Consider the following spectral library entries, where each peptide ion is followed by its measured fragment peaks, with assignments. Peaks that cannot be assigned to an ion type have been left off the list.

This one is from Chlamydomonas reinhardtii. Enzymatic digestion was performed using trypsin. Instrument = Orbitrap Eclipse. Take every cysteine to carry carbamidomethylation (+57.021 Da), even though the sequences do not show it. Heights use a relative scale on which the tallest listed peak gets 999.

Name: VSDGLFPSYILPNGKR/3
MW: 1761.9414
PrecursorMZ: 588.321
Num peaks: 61
157.097 27 internal PS-CO
159.113 382 a2
169.097 37 b2-H2O
171.113 29 internal GL
173.056 26 internal DG
175.119 121 y1
185.092 72 internal PS
187.107 387 b2
203.066 41 internal SD
217.133 29 internal FP-CO
227.175 26 internal IL
245.128 35 internal FP
251.102 31 internal SY
260.087 198 internal SDG
284.124 60 b3-H2O
286.140 287 internal DGL
286.169 95 y5²⁺
302.134 42 b3
318.181 49 internal GLF
330.145 73 internal PSY-H2O
342.710 31 y6²⁺
348.155 96 internal PSY
359.156 55 b4
373.172 174 internal SDGL
433.209 33 internal DGLF
444.245 91 a5
454.230 37 b5-H2O
461.240 109 internal PSYI
472.240 57 b5
474.279 45 y4
480.785 27 y8²⁺
524.301 54 y9²⁺
554.305 60 y5-NH3
555.299 25 y15³⁺
571.331 999 y5
572.828 981 y10²⁺
574.324 48 internal PSYIL
582.318 47 precursor-H2O³⁺
601.299 27 b6-H2O
619.309 67 b6
646.362 759 y11²⁺
667.388 28 y6-NH3
684.415 431 y6
702.903 83 y12²⁺
731.414 258 y13²⁺
731.916 338 y13²⁺+i
779.923 45 y14-H2O²⁺
785.380 42 b8-H2O
788.928 871 y14²⁺
797.499 266 y7
803.393 30 b8
823.439 72 y15-H2O²⁺
832.444 637 y15²⁺
948.445 24 b9-H2O
960.563 158 y8
966.456 48 b9
1047.595 236 y9
1079.541 30 b10
1126.639 31 y10-H2O
1144.647 983 y10
1291.717 105 y11
Match probability: 0.99

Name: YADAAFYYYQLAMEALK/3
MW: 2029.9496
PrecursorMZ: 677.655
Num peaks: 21
207.113 184 a2
235.108 105 b2
258.108 114 internal ADA
292.129 124 internal YQ
299.139 171 internal YY-CO
327.133 187 internal YY
331.234 139 y3
350.134 143 b3
403.164 141 b4-H2O
460.277 199 y4
492.208 145 b5
591.317 265 y5
639.278 280 b6
662.354 999 y6
775.438 830 y7
802.339 212 b7
886.472 169 y8-NH3
903.496 544 y8
965.403 352 b8
1066.558 385 y9
1229.621 166 y10
Match probability: 0.99

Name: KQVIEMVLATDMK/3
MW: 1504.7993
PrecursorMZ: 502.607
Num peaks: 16
257.160 113 b2
270.109 100 internal ATD-H2O
278.153 348 y2
288.119 180 internal ATD
339.678 182 y6²⁺
356.229 111 b3
393.181 217 y3
469.314 139 b4
494.229 292 y4
565.265 999 y5
598.355 317 b5
678.349 966 y6
711.384 137 b6-H2O
729.396 680 b6
777.417 238 y7
828.464 491 b7
Match probability: 0.99